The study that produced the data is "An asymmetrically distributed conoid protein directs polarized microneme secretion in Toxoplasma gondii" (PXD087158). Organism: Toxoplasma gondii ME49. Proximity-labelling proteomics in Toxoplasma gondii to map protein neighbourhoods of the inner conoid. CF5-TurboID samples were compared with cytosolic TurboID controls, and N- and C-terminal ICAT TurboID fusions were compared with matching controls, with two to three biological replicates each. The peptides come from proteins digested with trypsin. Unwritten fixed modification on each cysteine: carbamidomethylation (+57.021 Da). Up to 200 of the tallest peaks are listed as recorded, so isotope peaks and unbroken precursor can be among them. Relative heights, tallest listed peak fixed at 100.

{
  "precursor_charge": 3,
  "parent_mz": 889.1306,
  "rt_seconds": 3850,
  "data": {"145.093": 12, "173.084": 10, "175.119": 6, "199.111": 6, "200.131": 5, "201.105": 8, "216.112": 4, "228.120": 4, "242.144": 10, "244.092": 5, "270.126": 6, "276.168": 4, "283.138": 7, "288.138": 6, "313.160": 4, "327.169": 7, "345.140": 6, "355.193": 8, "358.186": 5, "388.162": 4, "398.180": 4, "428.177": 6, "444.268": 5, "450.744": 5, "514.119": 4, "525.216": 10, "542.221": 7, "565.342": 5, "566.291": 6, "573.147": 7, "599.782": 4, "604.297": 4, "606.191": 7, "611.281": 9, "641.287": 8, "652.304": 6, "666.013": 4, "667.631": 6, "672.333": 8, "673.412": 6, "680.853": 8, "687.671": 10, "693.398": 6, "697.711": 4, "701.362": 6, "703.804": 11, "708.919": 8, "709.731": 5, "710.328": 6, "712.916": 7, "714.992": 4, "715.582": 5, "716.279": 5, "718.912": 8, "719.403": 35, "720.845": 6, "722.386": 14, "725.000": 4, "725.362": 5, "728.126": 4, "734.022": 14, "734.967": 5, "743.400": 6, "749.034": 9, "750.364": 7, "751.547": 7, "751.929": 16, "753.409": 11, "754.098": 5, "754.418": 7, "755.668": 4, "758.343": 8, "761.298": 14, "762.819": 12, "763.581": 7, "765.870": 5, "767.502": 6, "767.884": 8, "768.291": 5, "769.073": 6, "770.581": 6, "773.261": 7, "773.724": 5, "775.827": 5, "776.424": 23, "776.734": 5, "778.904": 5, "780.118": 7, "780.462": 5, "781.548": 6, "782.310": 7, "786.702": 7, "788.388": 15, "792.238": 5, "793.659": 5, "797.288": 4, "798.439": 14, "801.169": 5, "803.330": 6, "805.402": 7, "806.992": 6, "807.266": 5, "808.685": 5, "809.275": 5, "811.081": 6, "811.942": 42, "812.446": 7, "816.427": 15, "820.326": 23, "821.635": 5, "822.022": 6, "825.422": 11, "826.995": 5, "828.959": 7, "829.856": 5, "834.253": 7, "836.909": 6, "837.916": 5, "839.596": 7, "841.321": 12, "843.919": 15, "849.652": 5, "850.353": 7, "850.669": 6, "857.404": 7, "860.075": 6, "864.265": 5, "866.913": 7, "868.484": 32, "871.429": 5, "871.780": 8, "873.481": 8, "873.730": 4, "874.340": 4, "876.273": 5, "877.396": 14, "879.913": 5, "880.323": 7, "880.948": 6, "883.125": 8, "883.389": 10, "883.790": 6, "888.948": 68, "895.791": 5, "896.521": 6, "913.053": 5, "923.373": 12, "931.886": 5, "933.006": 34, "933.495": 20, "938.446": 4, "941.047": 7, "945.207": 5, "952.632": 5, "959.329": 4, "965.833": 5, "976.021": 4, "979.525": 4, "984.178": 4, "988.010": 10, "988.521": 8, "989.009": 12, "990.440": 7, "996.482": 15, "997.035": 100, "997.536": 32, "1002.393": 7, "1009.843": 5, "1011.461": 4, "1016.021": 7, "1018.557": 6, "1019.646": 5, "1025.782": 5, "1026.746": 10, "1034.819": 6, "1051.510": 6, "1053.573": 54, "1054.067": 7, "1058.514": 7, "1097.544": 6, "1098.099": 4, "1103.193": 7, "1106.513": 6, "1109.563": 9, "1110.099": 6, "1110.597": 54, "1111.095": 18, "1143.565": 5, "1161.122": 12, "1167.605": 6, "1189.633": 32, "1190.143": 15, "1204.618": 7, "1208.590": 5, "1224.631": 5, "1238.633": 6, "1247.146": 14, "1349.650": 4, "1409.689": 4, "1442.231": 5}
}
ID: TADGTNIQELANPQCREPLIGLVR, 0.90
PTMs: only the fixed ones; Precursor error: +1.7 ppm; Matched intensity: 31%; Bonds covered: 12 of 23; Protein: Importin-beta N-terminal domain-containing protein (TGME49_222380, A0A125YMQ9); Organism: Toxoplasma gondii; Residues whose order the peaks leave open: T1-A2, P13-V23
Assignments:
  175.12 y1
  244.09 int. ADG
  283.14 int. ANP
  345.14 b4
  428.18 b5-H2O
  542.22 b6-H2O
  719.40 y12²⁺
  776.42 y13²⁺
  811.94 y14²⁺
  812.45 y14²⁺ iso1
  868.48 y15²⁺
  883.13 p-H2O³⁺
  933.01 y16²⁺
  997.04 y17²⁺
  997.54 y17²⁺ iso1
  1053.57 y18²⁺
  1054.07 y18²⁺ iso1
  1110.60 y19²⁺
  1111.10 y19²⁺ iso1
  1161.12 y20²⁺
  1189.63 y21²⁺
  1190.14 y21²⁺ iso1
  1238.63 y22-NH3²⁺
  1247.15 y22²⁺